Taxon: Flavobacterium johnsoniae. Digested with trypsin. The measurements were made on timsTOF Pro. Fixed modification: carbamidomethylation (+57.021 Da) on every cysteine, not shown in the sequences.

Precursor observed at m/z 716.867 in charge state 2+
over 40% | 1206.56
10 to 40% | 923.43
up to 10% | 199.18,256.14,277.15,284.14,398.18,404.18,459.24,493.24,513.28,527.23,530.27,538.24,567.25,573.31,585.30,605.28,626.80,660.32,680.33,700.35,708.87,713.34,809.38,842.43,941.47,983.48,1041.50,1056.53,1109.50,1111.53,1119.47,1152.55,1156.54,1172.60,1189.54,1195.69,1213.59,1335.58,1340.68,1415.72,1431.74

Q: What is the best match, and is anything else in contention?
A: LIPWNEIYNDR, probability 99%

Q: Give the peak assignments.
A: 199.18 a(2), 284.14 int(PW), 398.18 int(PWN), 404.18 y(3), 567.25 y(4), 660.32 y(10)++, 680.33 y(5), 809.38 y(6), 923.43 y(7), 1109.50 y(8), 1189.54 y(9)-NH3, 1206.56 y(9)